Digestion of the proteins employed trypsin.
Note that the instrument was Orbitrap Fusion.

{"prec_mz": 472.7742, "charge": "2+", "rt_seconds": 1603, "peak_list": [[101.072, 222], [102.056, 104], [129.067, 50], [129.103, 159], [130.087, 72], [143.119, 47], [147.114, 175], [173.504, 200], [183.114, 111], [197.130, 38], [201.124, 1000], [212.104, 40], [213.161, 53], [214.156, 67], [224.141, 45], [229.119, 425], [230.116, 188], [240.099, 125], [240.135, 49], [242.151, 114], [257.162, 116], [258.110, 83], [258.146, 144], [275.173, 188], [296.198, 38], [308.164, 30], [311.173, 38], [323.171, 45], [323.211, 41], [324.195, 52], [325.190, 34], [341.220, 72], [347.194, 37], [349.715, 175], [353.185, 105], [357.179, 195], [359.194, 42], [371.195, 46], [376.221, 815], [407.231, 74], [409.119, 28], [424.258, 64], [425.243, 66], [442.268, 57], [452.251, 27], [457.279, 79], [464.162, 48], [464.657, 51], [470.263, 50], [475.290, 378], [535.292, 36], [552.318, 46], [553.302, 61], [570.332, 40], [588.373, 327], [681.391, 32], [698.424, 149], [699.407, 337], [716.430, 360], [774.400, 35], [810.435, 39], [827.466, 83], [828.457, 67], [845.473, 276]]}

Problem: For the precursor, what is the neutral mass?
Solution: Subtract 1.00728 from the m/z and multiply the result by 2: 943.534 Da.

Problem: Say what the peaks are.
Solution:
y1 +K: 147.114
y2 +Q: 275.173
y3 +T: 376.221
y4 +V: 475.290
y5 +L: 588.373
y6 +Q: 716.430
y7 +E: 845.473
b2 +VE: 229.119
b3 +Q: 357.179
b4 +L: 470.263
y1-H2O: 129.103
y1-NH3: 130.087
y2-H2O: 257.162
y2-NH3: 258.146
y3-NH3: 359.194
y4-H2O: 457.279
y6-H2O: 698.424
y6-NH3: 699.407
y6-H2O 2+: 349.715
y7-H2O: 827.466
y7-NH3: 828.457
b4-H2O: 452.251
a2: 201.124
a4: 442.268
internal TQ-H2O: 212.104
internal LV: 213.161
internal QL-CO: 214.156
internal TQ: 230.116
internal EQ-H2O: 240.099
internal QL: 242.151
internal EQ: 258.110
internal QLV: 341.220
internal EQL-H2O: 353.185
internal EQL: 371.195
imm. Q: 101.072
imm. E: 102.056

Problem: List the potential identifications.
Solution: VEQLVTQK
Match confidence: 99%

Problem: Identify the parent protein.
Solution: MYH6_7 (MEDL_36671, A0A8S3SYT5), residues 882 to 889.

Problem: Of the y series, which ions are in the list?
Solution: y1, y2, y3, y4, y5, y6 and y7.

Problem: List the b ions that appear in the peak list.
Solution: b2, b3 and b4.

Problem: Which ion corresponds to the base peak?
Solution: m/z 201.124 is due to a2, that is, the first 2 residues (VE), charge 1+, minus CO.